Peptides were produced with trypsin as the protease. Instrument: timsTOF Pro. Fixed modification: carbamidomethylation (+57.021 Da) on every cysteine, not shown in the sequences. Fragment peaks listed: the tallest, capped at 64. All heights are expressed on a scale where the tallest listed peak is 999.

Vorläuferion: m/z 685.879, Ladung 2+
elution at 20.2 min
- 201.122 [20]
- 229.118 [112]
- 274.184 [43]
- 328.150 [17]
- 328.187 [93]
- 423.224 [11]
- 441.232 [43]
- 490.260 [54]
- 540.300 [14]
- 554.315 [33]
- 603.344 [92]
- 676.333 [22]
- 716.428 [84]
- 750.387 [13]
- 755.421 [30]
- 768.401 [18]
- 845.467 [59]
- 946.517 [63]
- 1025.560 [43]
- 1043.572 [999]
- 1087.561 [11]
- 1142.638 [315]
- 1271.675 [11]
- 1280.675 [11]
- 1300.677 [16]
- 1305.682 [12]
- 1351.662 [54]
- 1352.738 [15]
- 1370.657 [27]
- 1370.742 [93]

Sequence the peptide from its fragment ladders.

The precursor ion (m/z 685.879, charge 2+) has a neutral mass of 1369.743 Da.

y fragments, read from the C-terminus, starting with one water and one proton (19.018):
y2 274.184: +255.166 = perhaps R + V (order unknown)
y4 490.260: +216.076 = perhaps D + T, or E + S (order unknown)
y5 603.344: +113.084 = L/I
y6 716.428: +113.084 = L/I
y7 845.467: +129.039 = E
y8 946.517: +101.050 = T
y9 1043.572: +97.055 = P
y10 1142.638: +99.066 = V
y11 1271.675: +129.037 = E
Delta (MH+ - last y): 99.08 = V

b series from the N-terminal end, starting value H+ (1.007):
b2 229.118: +228.111 = perhaps D + L/I, or E + V, or M + P (order unknown)
b3 328.187: +99.069 = V
b? 768.401: +440.214 = a gap (residues unknown)

Combined: VEVPTELL[216.076 Da][255.166 Da]. These steps give only the mass of each gap. Mass does not tell L from I, so L stands for either.

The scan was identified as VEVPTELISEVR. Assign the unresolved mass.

216.076: SE, 216.075 by calculation
255.166: VR, 255.170 by calculation
The peptide's calculated mass is 1369.745 Da.

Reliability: almost certain
Fragment matches: 201.12 -> a2, 229.12 -> b2, 274.18 -> y2, 328.15 -> int. PTE, 328.19 -> b3, 441.23 -> int. PTEL, 490.26 -> y4, 554.32 -> int. PTELI, 603.34 -> y5, 716.43 -> y6, 768.40 -> b7, 845.47 -> y7, 946.52 -> y8, 1025.56 -> y9-H2O, 1043.57 -> y9, 1142.64 -> y10, 1271.68 -> y11, 1370.74 -> precursor